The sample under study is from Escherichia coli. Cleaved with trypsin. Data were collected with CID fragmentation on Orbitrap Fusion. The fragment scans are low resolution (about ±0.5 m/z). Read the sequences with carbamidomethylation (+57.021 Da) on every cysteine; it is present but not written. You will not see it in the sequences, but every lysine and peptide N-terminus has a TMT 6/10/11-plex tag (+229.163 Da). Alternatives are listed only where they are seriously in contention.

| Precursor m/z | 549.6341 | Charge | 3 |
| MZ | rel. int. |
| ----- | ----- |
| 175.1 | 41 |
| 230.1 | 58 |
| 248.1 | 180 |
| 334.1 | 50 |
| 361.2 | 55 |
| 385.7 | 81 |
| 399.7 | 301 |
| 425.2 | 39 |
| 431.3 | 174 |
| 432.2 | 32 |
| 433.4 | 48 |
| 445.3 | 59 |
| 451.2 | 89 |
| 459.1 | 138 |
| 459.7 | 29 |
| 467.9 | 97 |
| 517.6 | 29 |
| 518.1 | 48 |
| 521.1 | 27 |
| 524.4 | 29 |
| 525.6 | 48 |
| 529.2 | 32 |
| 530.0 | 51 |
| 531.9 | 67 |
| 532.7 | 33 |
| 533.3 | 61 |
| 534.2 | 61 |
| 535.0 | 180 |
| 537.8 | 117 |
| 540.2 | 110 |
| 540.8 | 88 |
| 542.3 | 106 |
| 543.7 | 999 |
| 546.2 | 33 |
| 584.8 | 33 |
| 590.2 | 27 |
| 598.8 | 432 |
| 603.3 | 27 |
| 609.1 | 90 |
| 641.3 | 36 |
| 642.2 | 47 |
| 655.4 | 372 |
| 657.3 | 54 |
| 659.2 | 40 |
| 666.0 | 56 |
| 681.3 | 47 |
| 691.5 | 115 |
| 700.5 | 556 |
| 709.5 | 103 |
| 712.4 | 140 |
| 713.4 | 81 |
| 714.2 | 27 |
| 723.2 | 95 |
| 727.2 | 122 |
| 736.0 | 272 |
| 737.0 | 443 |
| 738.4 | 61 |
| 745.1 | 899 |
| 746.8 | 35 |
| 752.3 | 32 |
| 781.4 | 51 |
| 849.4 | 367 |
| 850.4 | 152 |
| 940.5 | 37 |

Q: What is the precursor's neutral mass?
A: Take the m/z, subtract 1.00728, multiply what remains by 3, and you get 1645.880 Da.

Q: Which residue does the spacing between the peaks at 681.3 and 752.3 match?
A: Observed difference: 71.0. Matching residue: alanine (A). Residue mass: 71.0.

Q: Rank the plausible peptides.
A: {"SNPNRPATEIYR": 0.99}

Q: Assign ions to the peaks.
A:
- y1, 175.1
- b5^2+, 399.7
- y7^2+, 425.2
- b2, 431.3
- b2 iso1, 432.2
- y3, 451.2
- parent-18^3+, 543.7
- b9^2+, 598.8
- y10^2+, 609.1
- b4, 642.2
- b10^2+, 655.4
- y11^2+, 666.0
- y5, 681.3
- b11^2+, 737.0
- y6, 752.3
- b5-17, 781.4
- y7, 849.4
- y7 iso1, 850.4